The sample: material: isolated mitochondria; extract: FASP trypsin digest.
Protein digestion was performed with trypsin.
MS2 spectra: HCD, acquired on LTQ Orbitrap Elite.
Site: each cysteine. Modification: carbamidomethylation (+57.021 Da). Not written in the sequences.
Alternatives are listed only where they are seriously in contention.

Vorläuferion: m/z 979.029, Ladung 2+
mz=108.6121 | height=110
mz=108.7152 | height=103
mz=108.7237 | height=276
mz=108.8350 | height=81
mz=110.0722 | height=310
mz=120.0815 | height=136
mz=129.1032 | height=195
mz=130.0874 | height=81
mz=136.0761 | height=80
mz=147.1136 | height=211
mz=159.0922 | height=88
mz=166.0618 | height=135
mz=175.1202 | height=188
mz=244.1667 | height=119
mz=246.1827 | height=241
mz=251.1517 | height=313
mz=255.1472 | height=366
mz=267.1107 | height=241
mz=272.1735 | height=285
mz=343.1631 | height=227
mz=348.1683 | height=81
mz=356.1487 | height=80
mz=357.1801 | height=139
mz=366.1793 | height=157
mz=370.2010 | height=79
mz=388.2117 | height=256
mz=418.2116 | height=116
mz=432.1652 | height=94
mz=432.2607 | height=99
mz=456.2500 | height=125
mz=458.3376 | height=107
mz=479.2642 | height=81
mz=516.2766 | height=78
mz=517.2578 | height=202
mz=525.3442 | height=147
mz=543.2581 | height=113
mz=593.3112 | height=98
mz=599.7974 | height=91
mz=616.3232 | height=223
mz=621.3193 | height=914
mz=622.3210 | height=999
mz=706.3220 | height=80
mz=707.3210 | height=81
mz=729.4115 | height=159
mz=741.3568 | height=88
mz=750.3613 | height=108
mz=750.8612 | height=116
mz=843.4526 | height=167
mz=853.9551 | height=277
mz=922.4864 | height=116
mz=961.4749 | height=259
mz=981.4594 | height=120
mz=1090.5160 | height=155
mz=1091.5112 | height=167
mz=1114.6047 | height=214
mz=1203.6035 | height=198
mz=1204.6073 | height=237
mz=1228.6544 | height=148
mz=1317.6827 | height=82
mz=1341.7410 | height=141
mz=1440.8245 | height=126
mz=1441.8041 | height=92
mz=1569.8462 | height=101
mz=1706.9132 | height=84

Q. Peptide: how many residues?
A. The peptide is 17 residues long.

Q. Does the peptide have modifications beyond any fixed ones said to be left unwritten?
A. No reportable modification.

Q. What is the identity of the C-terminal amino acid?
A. The residue is lysine (K).

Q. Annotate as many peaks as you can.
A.
* 147.1136 = y(1)
* 246.1827 = y(2)
* 458.3376 = y(4)
* 1114.6047 = y(10)
* 1228.6544 = y(11)
* 1341.7410 = y(12)
* 1569.8462 = y(14)
* 1706.9132 = y(15)
* 853.9551 = y(15)++
* 922.4864 = y(16)++
* 251.1517 = b(2)
* 388.2117 = b(3)
* 517.2578 = b(4)
* 616.3232 = b(5)
* 729.4115 = b(6)
* 843.4526 = b(7)
* 599.7974 = b(10)++
* 750.3613 = b(13)++
* 129.1032 = y(1)-H2O
* 130.0874 = y(1)-NH3
* 370.2010 = b(3)-H2O
* 741.3568 = b(13)-H2O++
* 348.1683 = int(HEV-H2O)
* 356.1487 = int(PEE)
* 366.1793 = int(HEV)
* 456.2500 = int(EVIN)
* 479.2642 = int(HEVI)
* 110.0722 = H immonium
* 750.8612 = b(13)++ 13C

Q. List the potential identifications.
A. IHHEVINPEEVSDLVVK 99%

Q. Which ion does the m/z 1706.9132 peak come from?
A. m/z 1706.9132 is due to y(15), that is, the last 15 residues (HEVINPEEVSDLVVK), charge 1+.

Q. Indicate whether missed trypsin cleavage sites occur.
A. No missed cleavages.

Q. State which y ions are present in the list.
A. y1, y2, y4, y10, y11, y12, y14, y15 and y16.

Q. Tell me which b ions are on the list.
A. b2, b3, b4, b5, b6, b7, b10 and b13.